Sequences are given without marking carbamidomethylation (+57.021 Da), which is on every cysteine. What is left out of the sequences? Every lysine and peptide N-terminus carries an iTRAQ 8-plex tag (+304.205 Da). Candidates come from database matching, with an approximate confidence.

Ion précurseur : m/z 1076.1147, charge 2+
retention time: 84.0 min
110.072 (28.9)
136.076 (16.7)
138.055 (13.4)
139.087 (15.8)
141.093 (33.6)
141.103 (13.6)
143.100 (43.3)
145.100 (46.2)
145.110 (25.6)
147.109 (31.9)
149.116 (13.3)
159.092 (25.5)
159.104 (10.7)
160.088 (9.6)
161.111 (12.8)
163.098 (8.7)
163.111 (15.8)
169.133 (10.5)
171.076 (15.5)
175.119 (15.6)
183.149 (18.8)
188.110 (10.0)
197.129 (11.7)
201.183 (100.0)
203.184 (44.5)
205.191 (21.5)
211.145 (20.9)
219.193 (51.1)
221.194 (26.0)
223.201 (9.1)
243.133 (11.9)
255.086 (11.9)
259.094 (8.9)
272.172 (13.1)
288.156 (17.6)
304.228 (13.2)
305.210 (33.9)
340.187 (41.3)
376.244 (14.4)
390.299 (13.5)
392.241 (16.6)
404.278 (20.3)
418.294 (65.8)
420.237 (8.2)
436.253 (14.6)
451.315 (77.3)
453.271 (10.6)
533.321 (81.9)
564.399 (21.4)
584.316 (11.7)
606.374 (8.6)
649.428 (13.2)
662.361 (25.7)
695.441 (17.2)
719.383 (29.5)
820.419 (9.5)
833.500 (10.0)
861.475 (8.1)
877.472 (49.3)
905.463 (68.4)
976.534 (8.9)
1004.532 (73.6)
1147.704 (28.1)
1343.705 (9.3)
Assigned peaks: b2 (533.321), y1 (451.315), b6 (1004.532), b5 (905.463), b1 (418.294), a5 (877.472), internal PLE (340.187), tag ion (305.210), b4 (719.383), y7 (1147.704), b3 (662.361), imm W (159.092), y2 (564.399), y3 (695.441), a1 (390.299), internal PLEI (453.271), b9 (1343.705), a6 (976.534)
Ranked matches: {"LDEGWVPLEIMIK": "99%"}
Modifications: only the fixed ones; Theoretical neutral mass: 2150.2271 Da; Matched intensity: 43%; Bonds covered: 10 of 12; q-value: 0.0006; Organism: Homo sapiens; Observed mass: 2150.215 Da; Order taken from the database: P7-E9

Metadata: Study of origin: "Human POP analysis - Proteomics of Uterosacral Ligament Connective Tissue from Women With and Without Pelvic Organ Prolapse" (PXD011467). Derived from Homo sapiens. Conditions of this sample: material: uterosacral ligament connective tissue. The peptides result from digestion with trypsin. What were the spectra measured on? Q Exactive.